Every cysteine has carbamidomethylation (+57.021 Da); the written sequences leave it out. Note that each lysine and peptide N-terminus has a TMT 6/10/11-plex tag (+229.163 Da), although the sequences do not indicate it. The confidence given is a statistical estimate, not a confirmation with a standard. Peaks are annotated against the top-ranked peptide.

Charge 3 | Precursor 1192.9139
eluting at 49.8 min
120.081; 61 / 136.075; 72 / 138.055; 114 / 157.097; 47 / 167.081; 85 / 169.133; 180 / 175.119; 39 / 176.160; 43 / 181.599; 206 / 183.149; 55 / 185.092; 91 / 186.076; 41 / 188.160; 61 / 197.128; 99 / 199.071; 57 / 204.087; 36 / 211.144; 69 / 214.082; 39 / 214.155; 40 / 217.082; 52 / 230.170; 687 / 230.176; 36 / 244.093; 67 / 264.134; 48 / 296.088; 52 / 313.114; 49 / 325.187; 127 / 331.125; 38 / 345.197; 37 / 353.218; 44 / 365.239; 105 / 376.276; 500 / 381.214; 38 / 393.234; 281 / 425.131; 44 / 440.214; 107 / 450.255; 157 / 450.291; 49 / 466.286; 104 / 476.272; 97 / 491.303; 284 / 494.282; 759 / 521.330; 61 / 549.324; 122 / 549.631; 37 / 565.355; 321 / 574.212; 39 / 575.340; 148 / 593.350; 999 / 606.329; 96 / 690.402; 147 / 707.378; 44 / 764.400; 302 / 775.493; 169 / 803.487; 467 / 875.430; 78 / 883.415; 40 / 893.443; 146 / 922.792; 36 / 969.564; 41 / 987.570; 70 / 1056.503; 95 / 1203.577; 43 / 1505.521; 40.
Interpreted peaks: 376.276 y(1)+, 491.303 y(2)+, 606.329 y(3)+, 707.378 y(4)+, 764.400 y(5)+, 893.443 y(6)+, 1056.503 y(7)+, 1203.577 y(8)+, 393.234 b(1)+, 494.282 b(2)+, 593.350 b(3)+, 690.402 b(4)+, 803.487 b(5)+, 987.570 b(7)+, 875.430 y(6)-H2O+, 476.272 b(2)-H2O+, 575.340 b(3)-H2O+, 969.564 b(7)-H2O+, 365.239 a(1)+, 466.286 a(2)+, 565.355 a(3)+, 775.493 a(5)+, 157.097 internal PS-CO, 167.081 internal PS-H2O, 169.133 internal VP-CO, 183.149 internal PL-CO, 185.092 internal PS, 197.128 internal VP, 199.071 internal SE-H2O, 211.144 internal PL, 217.082 internal SE, 244.093 internal QD, 313.114 internal QDS-H2O, 325.187 internal PVQ, 331.125 internal QDS, 381.214 internal PSPV, 440.214 internal PVQD, 120.081 Imm-F, 136.075 Imm-Y, 230.170 tag ion
Best hit: YTVPLPSPVQDSENLSGESGSFYEGTDDK
Confidence in the match: 0.99
Elemental formula: C151[13C]8H240N34[15N]2O57
Calculated mass: 3575.7197 Da
Explained intensity: 83%
Cleavages seen: 14 of 28
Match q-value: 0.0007

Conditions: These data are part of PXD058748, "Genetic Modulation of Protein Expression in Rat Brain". The biological source of the sample is Rattus norvegicus. Sample details: material: whole brain. Digest: trypsin. Instrument and fragmentation method: Orbitrap Fusion, HCD.